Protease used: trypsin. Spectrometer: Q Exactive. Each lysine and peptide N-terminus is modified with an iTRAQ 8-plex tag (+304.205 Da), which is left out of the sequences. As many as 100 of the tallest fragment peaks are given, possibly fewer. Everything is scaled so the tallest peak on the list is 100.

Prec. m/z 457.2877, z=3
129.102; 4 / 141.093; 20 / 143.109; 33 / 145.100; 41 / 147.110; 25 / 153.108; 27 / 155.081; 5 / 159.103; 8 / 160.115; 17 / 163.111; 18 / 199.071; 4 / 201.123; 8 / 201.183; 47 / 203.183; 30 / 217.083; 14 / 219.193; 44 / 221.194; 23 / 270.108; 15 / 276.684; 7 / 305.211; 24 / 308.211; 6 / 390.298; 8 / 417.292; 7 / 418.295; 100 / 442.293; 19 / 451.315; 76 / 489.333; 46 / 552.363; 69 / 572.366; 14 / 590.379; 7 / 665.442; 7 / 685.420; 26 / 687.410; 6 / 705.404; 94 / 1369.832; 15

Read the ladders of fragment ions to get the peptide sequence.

Converting the precursor at m/z 457.2877 (3+) to neutral mass gives 1368.841 Da.

y series | from C-terminus | start H2O + H+ (19.018):
y1 451.315: +432.297 = K(+304.21)
y2 552.363: +101.048 = T
y3 665.442: +113.079 = L/I
From: last y ion; to: whole peptide (MH+); difference: 704.41 = residues not identified by this step

From a start of one proton (1.007), the b ions read from the N-terminal end:
b1 418.295: +417.288 = L/I with the terminal +304.21
b2 489.333: +71.038 = A
b3 590.379: +101.046 = T
b4 705.404: +115.025 = D
Subtract the last b ion from the whole peptide (MH+, less water): 646.43 = residues not identified by this step

Answer: the peptide is LATDLTK, with calculated mass 1368.844 Da. The ladders do not distinguish L from I.

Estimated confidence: secure, 99%
Identified fragments:
internal-TD-H2O 199.071
internal-TD 217.083
y2(2+) 276.684
cleaved tag 305.211
a1 390.298
b1 418.295
y1 451.315
b2 489.333
y2 552.363
b3-H2O 572.366
b3 590.379
y3 665.442
b4 705.404